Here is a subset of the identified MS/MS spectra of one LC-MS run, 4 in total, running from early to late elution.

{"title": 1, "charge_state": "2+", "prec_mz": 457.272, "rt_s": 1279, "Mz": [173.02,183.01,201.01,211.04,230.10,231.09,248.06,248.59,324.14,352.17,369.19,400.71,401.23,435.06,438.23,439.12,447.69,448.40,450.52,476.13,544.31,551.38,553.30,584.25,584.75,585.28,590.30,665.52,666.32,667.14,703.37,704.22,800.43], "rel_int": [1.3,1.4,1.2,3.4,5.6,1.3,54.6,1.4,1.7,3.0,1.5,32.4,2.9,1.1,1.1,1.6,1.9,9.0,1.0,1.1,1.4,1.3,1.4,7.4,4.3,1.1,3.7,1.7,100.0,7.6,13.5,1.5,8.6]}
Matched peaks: 211.04: b2; 230.10: y2-H2O; 248.06: y2; 352.17: y6^2+; 400.71: y7^2+; 448.40: precursor-H2O^2+; 590.30: y5; 666.32: b6; 667.14: b6 13C; 703.37: y6; 704.22: y6 13C; 800.43: y7
Top hit: LPLNLDTK
Certainty: very strong, 99%
Not ruled out: none in contention

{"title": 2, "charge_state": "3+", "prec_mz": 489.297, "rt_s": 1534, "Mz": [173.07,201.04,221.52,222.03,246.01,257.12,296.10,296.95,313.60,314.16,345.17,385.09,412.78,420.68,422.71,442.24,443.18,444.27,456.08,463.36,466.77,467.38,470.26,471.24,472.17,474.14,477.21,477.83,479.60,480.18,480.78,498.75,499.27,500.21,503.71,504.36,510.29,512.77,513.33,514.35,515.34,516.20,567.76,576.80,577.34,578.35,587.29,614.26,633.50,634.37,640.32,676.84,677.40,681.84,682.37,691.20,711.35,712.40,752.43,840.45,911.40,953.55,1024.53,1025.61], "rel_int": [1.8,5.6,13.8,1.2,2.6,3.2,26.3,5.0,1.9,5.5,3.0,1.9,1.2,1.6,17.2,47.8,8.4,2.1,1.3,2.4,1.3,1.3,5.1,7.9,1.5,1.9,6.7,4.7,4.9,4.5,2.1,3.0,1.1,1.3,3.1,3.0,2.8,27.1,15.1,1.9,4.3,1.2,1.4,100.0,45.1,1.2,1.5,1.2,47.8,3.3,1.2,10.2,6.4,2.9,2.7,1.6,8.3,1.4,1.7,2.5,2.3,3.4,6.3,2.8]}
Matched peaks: 201.04: b2; 221.52: y4^2+; 246.01: y2; 257.12: y5^2+; 296.10: b3-H2O; 314.16: b3; 345.17: y3; 422.71: y12^3+; 442.24: y4; 443.18: y4 13C; 477.21: b9^2+; 510.29: b5; 512.77: b10^2+; 513.33: y5; 514.35: y5 13C; 576.80: y11^2+; 633.50: y12^2+; 676.84: y13^2+; 840.45: b8; 953.55: b9; 1024.53: b10; 1025.61: b10 13C
Top hit: ISIPVKSDIAPVAR
Certainty: very strong, 99%
Not ruled out: none in contention

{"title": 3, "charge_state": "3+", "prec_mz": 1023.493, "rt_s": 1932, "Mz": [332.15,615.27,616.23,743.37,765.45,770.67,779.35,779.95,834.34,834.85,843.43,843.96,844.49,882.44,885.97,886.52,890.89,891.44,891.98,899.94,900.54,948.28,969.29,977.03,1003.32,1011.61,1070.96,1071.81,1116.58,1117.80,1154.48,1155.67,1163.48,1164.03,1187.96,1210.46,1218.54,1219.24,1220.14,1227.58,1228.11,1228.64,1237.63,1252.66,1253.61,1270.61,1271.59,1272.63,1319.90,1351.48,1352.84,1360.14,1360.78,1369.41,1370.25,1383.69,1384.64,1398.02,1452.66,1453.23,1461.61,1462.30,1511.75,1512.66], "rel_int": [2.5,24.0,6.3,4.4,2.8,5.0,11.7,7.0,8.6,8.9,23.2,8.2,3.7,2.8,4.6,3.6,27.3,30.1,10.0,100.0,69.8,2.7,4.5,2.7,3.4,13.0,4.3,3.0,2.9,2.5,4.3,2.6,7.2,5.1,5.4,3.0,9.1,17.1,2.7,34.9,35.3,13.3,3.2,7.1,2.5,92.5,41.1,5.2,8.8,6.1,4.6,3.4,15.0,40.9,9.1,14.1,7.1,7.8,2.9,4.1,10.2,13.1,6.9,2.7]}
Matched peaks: 332.15: y3; 615.27: y6; 616.23: y6 13C; 743.37: y7; 779.35: b15^2+; 834.34: b16-H2O^2+; 843.43: b16^2+; 890.89: b17-H2O^2+; 899.94: b17^2+; 977.03: b19^2+; 1070.96: b21^2+; 1116.58: y11; 1163.48: b23^2+; 1218.54: b24-H2O^2+; 1227.58: b24^2+; 1252.66: y13-H2O; 1270.61: y13; 1271.59: y13 13C; 1319.90: b26^2+; 1369.41: b27^2+; 1383.69: y14; 1384.64: y14 13C; 1398.02: b28^2+; 1461.61: b29^2+; 1511.75: y15; 1512.66: y15 13C
Top hit: TPFVTHPGYDTGNGIQLPGTSGQQPSVGQQ
Certainty: strong, 90%
Not ruled out: none in contention

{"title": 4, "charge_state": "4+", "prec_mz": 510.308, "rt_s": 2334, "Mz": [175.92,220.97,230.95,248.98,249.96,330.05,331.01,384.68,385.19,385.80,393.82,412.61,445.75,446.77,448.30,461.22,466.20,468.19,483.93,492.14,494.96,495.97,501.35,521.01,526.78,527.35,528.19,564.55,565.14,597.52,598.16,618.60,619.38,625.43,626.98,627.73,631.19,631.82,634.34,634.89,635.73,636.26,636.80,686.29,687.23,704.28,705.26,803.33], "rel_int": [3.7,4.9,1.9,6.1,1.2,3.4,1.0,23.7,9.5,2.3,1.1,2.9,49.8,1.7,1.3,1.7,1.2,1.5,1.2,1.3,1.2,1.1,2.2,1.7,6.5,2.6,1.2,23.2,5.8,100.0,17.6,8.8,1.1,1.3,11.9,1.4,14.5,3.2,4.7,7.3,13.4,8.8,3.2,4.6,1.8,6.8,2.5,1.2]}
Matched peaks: 220.97: a2; 248.98: b2; 330.05: b3-H2O; 384.68: y7^2+; 445.75: y12^3+; 526.78: y14^3+; 527.35: y5; 528.19: y5 13C; 564.55: y15^3+; 597.52: y16^3+; 618.60: y11^2+; 626.98: b11-H2O^2+; 631.19: y17^3+; 635.73: b11^2+; 686.29: b6-H2O; 687.23: b6-H2O 13C; 704.28: b6; 705.26: b6 13C
Top hit: FTVLQDVPVRDLKPAIVK
Certainty: very strong, 99%
Not ruled out: none in contention

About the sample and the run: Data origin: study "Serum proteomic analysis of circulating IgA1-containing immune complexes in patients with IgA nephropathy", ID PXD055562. In terms of species, the sample is from Homo sapiens. The study asks which serum proteins travel with IgA1 in circulating immune complexes in IgA nephropathy. Serum IgA1 from patients and healthy controls was purified and separated by size exclusion chromatography into three molecular forms: immune complexes, polymeric IgA1 and monomeric IgA1. Each form was proteolytically digested and its proteome profiled by LC-MS. The digest was prepared with trypsin. Measured on LTQ Orbitrap Velos. MS2 resolution: low (0.5 m/z tolerance).